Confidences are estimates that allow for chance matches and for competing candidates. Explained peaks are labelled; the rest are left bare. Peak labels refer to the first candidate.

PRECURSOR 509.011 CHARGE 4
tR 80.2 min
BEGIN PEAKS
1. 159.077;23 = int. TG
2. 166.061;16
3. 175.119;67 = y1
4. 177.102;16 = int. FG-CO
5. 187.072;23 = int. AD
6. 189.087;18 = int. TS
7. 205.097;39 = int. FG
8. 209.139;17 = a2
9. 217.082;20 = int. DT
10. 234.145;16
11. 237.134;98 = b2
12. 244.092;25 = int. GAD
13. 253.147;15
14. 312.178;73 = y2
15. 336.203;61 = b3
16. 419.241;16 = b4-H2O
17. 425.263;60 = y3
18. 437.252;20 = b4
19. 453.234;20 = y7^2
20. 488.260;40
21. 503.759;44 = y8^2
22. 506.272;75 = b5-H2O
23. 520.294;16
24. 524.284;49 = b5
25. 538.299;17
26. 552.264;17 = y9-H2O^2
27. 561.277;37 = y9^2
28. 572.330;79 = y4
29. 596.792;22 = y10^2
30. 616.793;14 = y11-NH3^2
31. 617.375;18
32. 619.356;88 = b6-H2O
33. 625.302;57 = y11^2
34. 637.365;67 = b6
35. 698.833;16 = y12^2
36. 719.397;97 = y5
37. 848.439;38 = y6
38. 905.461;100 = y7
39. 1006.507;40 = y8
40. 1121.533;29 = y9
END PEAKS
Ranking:
* VHVTSIFGADTGEFFIHR (high, 99%)
Formula: C94H137N25O26 | Matched intensity: 91% | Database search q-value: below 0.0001 | Measured neutral mass: 2032.015 Da | Order taken from the database: V1-H2

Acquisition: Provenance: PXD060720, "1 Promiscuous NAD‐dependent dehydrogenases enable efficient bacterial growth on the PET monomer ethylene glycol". This one is from Paracoccus denitrificans SD1. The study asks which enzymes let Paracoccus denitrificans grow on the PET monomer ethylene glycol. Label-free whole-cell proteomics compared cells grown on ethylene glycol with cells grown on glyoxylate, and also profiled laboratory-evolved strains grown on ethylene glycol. Sample details: material: cells. Proteins were proteolysed with trypsin. Spectra were recorded on Orbitrap Exploris 480 using HCD fragmentation.